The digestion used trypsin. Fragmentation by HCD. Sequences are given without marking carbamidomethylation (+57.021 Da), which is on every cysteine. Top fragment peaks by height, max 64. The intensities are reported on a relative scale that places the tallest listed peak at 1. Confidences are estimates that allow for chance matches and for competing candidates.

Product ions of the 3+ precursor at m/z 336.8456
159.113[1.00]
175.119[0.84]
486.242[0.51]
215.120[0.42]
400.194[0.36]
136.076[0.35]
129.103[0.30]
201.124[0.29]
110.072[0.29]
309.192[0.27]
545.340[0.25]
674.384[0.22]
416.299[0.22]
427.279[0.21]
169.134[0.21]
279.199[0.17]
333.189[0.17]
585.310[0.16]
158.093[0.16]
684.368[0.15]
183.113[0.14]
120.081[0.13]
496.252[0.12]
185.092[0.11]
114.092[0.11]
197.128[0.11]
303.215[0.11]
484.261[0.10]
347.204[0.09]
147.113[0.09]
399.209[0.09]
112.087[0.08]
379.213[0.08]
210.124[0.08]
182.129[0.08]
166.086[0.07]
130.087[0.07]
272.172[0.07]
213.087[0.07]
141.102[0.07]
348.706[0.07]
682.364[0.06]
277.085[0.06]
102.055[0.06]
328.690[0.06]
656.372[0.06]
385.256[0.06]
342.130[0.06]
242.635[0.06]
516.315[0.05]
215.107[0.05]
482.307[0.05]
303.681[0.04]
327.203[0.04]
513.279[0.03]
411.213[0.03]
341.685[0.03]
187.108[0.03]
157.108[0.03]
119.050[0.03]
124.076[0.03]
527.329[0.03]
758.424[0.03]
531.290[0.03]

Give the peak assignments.
* 175.12 = y1 +R
* 333.19 = y3 +SA
* 496.25 = y4 +Y
* 400.19 = b3 +RQD
* 513.28 = b4 +L
* 157.11 = y1-H2O
* 158.09 = y1-NH3
* 112.09 = Imm-R-NH3
* 136.08 = Imm-Y

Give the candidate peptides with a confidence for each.
RQDLYSAR
Match probability: 99%
Close rivals: none in contention